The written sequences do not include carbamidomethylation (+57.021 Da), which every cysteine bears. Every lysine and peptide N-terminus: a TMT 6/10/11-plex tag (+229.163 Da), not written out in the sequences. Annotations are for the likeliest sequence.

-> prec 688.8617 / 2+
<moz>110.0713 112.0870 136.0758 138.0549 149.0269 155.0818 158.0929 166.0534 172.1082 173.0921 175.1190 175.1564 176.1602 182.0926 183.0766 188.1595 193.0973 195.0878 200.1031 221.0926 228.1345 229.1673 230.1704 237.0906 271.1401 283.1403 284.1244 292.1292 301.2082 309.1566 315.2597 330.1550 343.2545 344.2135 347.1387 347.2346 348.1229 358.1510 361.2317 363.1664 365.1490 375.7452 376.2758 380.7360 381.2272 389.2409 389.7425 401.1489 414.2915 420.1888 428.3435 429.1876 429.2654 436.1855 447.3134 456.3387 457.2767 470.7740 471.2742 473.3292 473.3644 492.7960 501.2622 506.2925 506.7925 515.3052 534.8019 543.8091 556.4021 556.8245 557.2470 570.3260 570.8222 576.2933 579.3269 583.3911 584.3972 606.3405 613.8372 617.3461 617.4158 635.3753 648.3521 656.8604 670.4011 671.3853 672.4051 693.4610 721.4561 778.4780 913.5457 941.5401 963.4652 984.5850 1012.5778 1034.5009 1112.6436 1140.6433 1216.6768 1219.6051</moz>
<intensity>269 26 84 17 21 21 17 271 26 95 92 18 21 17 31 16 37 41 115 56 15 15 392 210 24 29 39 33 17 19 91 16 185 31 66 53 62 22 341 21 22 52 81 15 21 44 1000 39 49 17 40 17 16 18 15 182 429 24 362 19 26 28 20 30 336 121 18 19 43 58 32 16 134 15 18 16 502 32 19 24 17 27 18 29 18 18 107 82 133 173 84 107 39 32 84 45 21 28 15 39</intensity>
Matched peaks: 110.0713 Imm-H; 136.0758 Imm-Y; 166.0534 y1; 172.1082 AQ-CO internal; 173.0921 y2-CH4SO; 193.0973 GY-CO internal; 195.0878 HG internal; 200.1031 AQ internal; 221.0926 GY internal; 230.1704 cleaved tag; 237.0906 y2; 271.1401 AQA internal; 292.1292 GYA internal; 315.2597 a1; 343.2545 b1; 347.1387 y3-H2O; 348.1229 y3-NH3; 358.1510 HGY internal; 363.1664 YAQ internal; 365.1490 y3; 380.7360 b5-H2O++; 381.2272 b5-NH3++; 389.7425 b5++; 420.1888 GYAQ internal; 428.3435 a2; 429.1876 HGYA internal; 436.1855 y4; 456.3387 b2; 471.2742 b6++; 506.7925 b7++; 556.4021 a3; 570.8222 b8++; 584.3972 b3; 606.3405 b9++; 656.8604 p-CH4SO++; 693.4610 a4; 721.4561 b4; 778.4780 b5; 913.5457 a6; 941.5401 b6; 984.5850 a7; 1012.5778 b7; 1112.6436 a8; 1140.6433 b8
Assignment: LIQHGYAQAM[Oxidation]
Confidence: high, 99%
Alternative assignments: none
Calculated monoisotopic mass: 1375.7121 Da; Matched intensity: 70%; Bonds covered: 9 of 9; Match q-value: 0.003; From protein: 3-oxoacyl-[acyl-carrier-protein] synthase 2 (Synpcc7942_0537, Q31QV0); Specificity: one end was not made by the enzyme

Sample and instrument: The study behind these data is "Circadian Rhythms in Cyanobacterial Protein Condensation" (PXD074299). Material from Synechococcus elongatus PCC 7942 = FACHB-805 was analysed. The sample: strain: PCC 7942; time: dusk; extract: insoluble pellet fraction. Cleaved with trypsin. Mass spectrometer Orbitrap Fusion Lumos, fragmentation HCD.